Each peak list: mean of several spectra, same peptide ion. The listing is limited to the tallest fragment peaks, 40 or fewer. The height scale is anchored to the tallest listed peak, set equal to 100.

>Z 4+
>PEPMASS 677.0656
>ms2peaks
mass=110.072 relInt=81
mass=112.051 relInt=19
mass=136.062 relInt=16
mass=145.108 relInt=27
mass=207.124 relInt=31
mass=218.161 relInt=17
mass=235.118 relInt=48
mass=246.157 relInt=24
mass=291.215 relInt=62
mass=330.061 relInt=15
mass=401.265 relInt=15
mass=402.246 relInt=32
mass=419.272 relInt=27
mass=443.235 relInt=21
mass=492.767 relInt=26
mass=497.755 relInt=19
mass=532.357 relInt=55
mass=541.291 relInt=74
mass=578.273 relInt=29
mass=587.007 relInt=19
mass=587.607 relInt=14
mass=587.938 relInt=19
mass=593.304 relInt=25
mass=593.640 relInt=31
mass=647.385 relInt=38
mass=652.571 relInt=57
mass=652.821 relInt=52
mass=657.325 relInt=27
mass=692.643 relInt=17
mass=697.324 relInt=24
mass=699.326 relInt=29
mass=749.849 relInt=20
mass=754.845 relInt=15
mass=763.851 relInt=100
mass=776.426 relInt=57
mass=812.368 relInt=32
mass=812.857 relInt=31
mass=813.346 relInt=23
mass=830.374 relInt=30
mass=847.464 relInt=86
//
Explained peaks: imm. H 110.07, intact tag 145.11, PH-CO internal 207.12, a1 218.16, PH internal 235.12, b1 246.16, y1 291.22, y2-H2O 401.27, y2-NH3 402.25, y2 419.27, b3-H3PO4 443.24, y7(2+) 492.77, y3 532.36, y8(2+) 541.29, y14(3+) 593.30, y14(3+) 13C 593.64, y4 647.39, precursor-H3PO4(4+) 652.57, precursor-H3PO4(4+) 13C 652.82, b12-H3PO4(2+) 699.33, b13-H3PO4(2+) 763.85, y5 776.43, b7-H3PO4 830.37, y6 847.46
Best match: [+144.1021]-TQS[+79.9663]SGQDGRPQEEPHAEDLQK[+144.1021] (70%); [+144.1021]-TQSS[+79.9663]GQDGRPQEEPHAEDLQK[+144.1021] (20%); [+144.1021]-T[+79.9663]QSSGQDGRPQEEPHAEDLQK[+144.1021] (5%)

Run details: The sample was sourced from Mus musculus. Fragmentation | HCD.